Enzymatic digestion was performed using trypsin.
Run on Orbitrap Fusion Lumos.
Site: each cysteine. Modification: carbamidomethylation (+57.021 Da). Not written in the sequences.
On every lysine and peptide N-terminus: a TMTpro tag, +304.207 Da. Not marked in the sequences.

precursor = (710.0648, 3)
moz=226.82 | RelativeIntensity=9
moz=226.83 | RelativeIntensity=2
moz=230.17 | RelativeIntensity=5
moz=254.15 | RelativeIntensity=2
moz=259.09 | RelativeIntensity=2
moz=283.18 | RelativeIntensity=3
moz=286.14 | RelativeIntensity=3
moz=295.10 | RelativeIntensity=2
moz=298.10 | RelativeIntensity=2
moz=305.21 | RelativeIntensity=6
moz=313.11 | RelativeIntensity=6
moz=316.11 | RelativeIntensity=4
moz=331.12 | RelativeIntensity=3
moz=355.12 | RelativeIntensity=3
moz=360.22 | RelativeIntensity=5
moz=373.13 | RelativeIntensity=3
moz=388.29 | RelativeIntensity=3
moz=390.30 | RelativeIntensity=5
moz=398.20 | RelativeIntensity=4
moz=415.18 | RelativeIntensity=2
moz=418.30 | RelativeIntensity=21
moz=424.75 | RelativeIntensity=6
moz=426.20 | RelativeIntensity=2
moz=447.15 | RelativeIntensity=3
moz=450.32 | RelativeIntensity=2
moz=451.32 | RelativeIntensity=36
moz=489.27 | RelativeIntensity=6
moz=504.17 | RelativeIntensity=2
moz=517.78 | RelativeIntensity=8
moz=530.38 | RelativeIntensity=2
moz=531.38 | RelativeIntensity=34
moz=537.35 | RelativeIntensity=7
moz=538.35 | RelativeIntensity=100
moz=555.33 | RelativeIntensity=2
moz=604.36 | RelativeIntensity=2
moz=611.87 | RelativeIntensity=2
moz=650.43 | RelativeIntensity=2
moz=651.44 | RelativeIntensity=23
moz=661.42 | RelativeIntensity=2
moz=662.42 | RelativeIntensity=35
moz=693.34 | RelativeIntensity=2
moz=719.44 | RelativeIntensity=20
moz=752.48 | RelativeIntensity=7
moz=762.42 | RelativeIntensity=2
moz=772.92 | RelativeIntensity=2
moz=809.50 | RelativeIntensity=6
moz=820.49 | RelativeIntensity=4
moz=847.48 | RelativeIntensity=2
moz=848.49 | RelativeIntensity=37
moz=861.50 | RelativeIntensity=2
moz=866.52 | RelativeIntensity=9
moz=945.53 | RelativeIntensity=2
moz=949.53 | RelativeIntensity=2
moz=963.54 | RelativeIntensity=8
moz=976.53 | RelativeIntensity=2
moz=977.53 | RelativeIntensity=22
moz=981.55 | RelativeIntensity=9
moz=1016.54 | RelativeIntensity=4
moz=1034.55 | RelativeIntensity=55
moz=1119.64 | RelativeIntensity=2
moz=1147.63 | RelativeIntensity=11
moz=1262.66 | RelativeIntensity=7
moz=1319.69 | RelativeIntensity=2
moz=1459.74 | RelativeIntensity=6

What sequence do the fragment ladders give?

A precursor at m/z 710.0648 with charge 3+ means a neutral mass of 2127.173 Da.

y series | from C-terminus | start H2O + H+ (19.018):
y1 451.32: +432.30 = K(+304.21)
y2 538.35: +87.03 = S
y3 651.44: +113.09 = L/I
y4 752.48: +101.04 = T
y5 809.50: +57.02 = G
y6 866.52: +57.02 = G
y7 981.55: +115.03 = D
MH+ - last y ion: 1146.63 = unidentified residues

Take a proton (1.007) as the start and read the b series from the N-terminus:
b1 418.30: +417.29 = L/I with the terminal +304.21
b2 531.38: +113.08 = L/I
b3 662.42: +131.04 = M
b4 719.44: +57.02 = G
b5 848.49: +129.05 = E
b6 977.53: +129.04 = E
b7 1034.55: +57.02 = G
b8 1147.63: +113.08 = L/I
b9 1262.66: +115.03 = D
b10 1319.69: +57.03 = G

The spectrum matches IIMGEEGIDGGTISK, whose calculated mass is 2127.174 Da. The mass differences alone cannot distinguish L from I.

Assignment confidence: firm
What each peak is: 451.32 y1 +K, 538.35 y2 +S, 651.44 y3 +I, 752.48 y4 +T, 809.50 y5 +G, 866.52 y6 +G, 981.55 y7 +D, 418.30 b1 +I, 531.38 b2 +I, 662.42 b3 +M, 719.44 b4 +G, 848.49 b5 +E, 977.53 b6 +E, 1034.55 b7 +G, 1147.63 b8 +I, 1262.66 b9 +D, 1319.69 b10 +G, 963.54 y7-H2O, 1016.54 b7-H2O, 1459.74 b12-H2O, 390.30 a1, 820.49 a5, 949.53 a6, 1119.64 a8, 259.09 internal-EE, 286.14 internal-GID, 298.10 internal-GEE-H2O, 316.11 internal-GEE, 331.12 internal-DGGT, 373.13 internal-GEEG, 415.18 internal-EGID, 447.15 internal-MGEE, 305.21 whole tag